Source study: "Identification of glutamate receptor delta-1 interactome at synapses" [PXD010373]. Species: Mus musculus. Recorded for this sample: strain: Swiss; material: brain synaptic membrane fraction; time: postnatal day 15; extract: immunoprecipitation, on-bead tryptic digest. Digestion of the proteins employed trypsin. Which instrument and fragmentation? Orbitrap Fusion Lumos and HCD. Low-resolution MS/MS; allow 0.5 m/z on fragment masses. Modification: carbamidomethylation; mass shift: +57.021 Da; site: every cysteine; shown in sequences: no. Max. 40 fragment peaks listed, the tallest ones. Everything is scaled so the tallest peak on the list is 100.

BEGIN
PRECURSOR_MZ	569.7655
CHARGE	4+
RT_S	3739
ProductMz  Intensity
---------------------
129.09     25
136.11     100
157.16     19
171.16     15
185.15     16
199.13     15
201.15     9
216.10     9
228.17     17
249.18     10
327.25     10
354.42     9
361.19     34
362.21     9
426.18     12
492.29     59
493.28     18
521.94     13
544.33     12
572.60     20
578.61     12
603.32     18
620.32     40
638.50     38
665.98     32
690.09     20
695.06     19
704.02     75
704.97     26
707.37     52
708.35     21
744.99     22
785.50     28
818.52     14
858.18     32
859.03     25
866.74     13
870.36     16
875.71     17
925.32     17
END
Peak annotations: 361.19 y2, 492.29 y3, 620.32 y4, 707.37 y5, 354.42 y5++, 870.36 y6, 744.99 y11++, 818.52 y12++, 866.74 y13++, 578.61 y13+++, 544.33 b5, 638.50 b11++, 426.18 b11+++, 704.02 b12++, 785.50 b13++, 157.16 y1-H2O, 603.32 y4-NH3, 695.06 b12-H2O++, 136.11 Y immonium, 362.21 y2 M+1, 493.28 y3 M+1, 708.35 y5 M+1
Putative peptide: MKGLNPFERDSMYSQMWR
Confidence in the match: 99%
PTMs: none
Elemental formula: C99H150N28O28S3
Explained intensity: 66%
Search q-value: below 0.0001
Protein match: Glutamate receptor ionotropic, delta-2 (Grid2, Q61625)
Position in protein: 693-710